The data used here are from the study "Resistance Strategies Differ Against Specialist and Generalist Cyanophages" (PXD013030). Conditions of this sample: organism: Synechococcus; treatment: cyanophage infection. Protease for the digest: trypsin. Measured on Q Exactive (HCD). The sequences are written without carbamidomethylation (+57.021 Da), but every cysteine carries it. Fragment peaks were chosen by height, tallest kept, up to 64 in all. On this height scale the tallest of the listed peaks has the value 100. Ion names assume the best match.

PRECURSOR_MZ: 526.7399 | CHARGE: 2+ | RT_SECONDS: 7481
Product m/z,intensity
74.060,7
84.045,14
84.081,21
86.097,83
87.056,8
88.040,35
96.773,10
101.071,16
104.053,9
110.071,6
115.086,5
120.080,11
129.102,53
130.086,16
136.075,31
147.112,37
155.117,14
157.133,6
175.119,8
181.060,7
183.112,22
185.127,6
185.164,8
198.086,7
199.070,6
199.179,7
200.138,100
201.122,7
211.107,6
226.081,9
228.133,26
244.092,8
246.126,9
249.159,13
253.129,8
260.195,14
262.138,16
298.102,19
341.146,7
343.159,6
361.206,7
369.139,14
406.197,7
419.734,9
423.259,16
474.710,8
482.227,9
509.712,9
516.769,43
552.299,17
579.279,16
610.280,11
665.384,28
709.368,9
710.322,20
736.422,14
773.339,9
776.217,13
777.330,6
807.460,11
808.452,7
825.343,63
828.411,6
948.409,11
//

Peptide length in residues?
9 residues.

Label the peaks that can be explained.
y1 147.112
y2 262.138
y3 361.206
y5 579.279
y6 710.322
y7 825.343
b2 228.133
b3 343.159
y1-H2O 129.102
y1-NH3 130.086
b2-NH3 211.107
a1 87.056
a2 200.138
immonium K-NH3 84.081
immonium L/I 86.097
immonium D 88.040
immonium M 104.053

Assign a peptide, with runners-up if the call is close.
1. NLDMSMVDK (almost certain)

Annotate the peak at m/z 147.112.
The ion observed at m/z 147.112 is y1. It represents the last residue (K), charge 1+.

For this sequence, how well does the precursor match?
The theoretical value, m/z 526.7412, yields a relative error of -2.4 ppm.

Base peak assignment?
m/z 200.138 is labelled a2, which refers to the first 2 residues (NL), charge 1+, minus CO.

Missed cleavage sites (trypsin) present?
None present.